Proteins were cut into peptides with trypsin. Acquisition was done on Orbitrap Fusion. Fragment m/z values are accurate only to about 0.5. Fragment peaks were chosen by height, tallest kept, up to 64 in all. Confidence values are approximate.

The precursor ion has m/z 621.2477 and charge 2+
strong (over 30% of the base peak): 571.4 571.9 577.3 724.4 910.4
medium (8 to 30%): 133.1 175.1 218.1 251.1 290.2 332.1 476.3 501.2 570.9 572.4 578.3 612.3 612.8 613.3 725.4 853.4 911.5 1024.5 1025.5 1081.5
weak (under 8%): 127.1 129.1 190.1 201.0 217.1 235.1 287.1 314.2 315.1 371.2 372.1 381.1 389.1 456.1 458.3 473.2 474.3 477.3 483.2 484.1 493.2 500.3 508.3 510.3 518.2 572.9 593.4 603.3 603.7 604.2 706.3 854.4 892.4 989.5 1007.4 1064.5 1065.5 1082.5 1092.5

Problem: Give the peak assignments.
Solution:
- 175.1: y1
- 290.2: y2
- 476.3: y4
- 577.3: y5
- 724.4: y6
- 853.4: y7
- 910.4: y8
- 1024.5: y9
- 1081.5: y10
- 218.1: b2
- 332.1: b3
- 389.1: b4
- 518.2: b5
- 458.3: y4-H2O
- 706.3: y6-H2O
- 892.4: y8-H2O
- 1007.4: y9-NH3
- 1064.5: y10-NH3
- 314.2: b3-H2O
- 315.1: b3-NH3
- 371.2: b4-H2O
- 372.1: b4-NH3
- 500.3: b5-H2O
- 501.2: b5-NH3
- 133.1: a1
- 190.1: a2
- 612.3: parent-H2O(2+)
- 477.3: y4 iso1
- 578.3: y5 iso1
- 725.4: y6 iso1
- 854.4: y7 iso1
- 911.5: y8 iso1
- 1025.5: y9 iso1
- 1065.5: y10-NH3 iso1
- 1082.5: y10 iso1

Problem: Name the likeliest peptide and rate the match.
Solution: C(+57.02)GNGEFTGEDR
Match confidence: confident
Lower-ranked matches: none found

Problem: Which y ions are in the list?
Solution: y1, y2, y4, y5, y6, y7, y8, y9 and y10.

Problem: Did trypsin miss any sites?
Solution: It has none.

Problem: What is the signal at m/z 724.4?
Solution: The m/z 724.4 peak is y6, meaning the last 6 residues (FTGEDR), charge 1+.

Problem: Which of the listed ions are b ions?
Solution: b2, b3, b4 and b5.